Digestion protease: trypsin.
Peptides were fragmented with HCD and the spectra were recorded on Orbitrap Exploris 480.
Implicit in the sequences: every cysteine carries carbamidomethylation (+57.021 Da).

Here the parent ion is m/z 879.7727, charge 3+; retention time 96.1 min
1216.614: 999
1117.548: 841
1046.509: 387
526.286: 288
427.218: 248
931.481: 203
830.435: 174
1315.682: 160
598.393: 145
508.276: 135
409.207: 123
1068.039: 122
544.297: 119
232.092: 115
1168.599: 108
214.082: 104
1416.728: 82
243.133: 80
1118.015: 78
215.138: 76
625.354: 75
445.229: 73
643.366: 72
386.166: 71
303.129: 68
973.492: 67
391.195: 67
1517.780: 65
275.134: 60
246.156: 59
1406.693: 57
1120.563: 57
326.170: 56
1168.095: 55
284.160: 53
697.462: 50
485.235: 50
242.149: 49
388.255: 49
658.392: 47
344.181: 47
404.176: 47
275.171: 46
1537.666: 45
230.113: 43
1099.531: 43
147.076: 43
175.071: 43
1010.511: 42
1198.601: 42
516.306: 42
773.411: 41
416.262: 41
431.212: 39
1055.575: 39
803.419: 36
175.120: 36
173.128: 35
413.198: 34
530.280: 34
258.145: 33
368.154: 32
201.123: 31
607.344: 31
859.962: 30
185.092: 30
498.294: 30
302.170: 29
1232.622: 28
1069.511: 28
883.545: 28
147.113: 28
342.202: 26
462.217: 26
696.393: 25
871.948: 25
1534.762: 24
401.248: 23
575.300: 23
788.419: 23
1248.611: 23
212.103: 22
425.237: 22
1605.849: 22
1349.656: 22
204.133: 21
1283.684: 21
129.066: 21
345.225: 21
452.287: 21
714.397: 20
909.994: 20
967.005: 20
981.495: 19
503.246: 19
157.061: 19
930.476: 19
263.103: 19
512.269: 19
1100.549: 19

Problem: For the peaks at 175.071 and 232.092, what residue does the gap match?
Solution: Spacing 57.021 -> glycine (G), residue mass 57.021.

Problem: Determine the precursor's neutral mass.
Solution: Take the m/z, subtract 1.00728, multiply what remains by 3, and you get 2636.296 Da.

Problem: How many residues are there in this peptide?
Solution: 27 residues long.

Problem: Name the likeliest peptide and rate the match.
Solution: SSGATVDSDVIAGGHDLGDADVPIIQK
Reliability: secure, 99%

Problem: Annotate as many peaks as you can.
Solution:
147.076: a2
147.113: y1
157.061: b2-18
175.071: b2
212.103: int. GAT-18
214.082: b3-18
230.113: int. GAT
232.092: b3
242.149: int. IAG
258.145: y2-17
275.134: a4
275.171: y2
303.129: b4
386.166: b5-18
388.255: y3
404.176: b5
425.237: int. DVPI
452.287: int. PIIQ
485.235: b6-18
503.246: b6
598.393: y5
697.462: y6
803.419: y16^2
859.962: y17^2
967.005: y19^2
1010.511: y20^2
1055.575: y10
1068.039: y21^2
1168.095: y23^2
1168.599: y23^2 13C
1283.684: y12
Probable co-eluting peptide: EITTVVADTGDIEAVAR (2+, m/z 880.46): y1 175.120, b2 243.133, y2 246.156, b3 344.181, y3 345.225, y4 416.262, b4 445.229, b5 544.297, b6 643.366, y6 658.392, y7 773.411, y8 830.435, b9 930.476, y9 931.481, y10 1046.509, y11 1117.548, y12 1216.614, y13 1315.682, y14 1416.728, y15 1517.780